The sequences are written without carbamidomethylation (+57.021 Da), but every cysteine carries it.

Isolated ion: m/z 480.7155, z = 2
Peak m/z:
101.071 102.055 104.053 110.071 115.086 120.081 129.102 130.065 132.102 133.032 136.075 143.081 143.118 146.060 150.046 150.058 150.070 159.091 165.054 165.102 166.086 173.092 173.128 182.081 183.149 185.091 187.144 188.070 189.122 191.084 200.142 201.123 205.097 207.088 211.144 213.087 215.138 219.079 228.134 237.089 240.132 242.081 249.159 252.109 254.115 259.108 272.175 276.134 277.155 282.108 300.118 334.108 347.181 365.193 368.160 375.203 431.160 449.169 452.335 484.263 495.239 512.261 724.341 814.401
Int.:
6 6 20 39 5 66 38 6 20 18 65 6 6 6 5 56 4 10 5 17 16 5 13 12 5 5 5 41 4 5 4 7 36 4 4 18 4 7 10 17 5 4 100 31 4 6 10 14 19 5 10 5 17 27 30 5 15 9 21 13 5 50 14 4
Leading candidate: HNLFPDSM (0.99)
Theoretical neutral mass: 959.4171 Da | Precursor mass error: -0.7 ppm | Cleavages seen: 5 of 7 | Source protein: RNA-binding protein 39 (RBM39, Q14498) | Position in protein: 512-519 | Species: Homo sapiens | Precursor neutral mass: 959.416 Da | Residues whose order the peaks leave open: H1-N2, P5-D6
Fragment ions:
immonium M	104.053
immonium H	110.071
immonium F	120.081
y1	150.058
y2-H2O	219.079
y2	237.089
b2	252.109
internal-PDS-H2O	282.108
internal-PDS	300.118
y3-H2O	334.108
b3-H2O	347.181
b3	365.193
internal-NLF	375.203
y4-H2O	431.160
y4	449.169
a4	484.263
b4-NH3	495.239
b4	512.261
b6	724.341

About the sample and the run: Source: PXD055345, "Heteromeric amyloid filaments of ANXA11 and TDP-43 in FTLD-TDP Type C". Species: Homo sapiens. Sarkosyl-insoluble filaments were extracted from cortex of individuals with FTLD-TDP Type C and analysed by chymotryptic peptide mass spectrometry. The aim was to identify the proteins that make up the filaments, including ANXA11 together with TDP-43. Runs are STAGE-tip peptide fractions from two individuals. Sample conditions: material: prefrontal cortex, sarkosyl-insoluble filament extract; clinical group: FTLD-TDP type C; extract: sarkosyl-insoluble, chymotrypsin digest; fraction: 2. Proteins were subjected to digestion with chymotrypsin. Fragment spectra were generated by HCD and measured on Q Exactive Plus.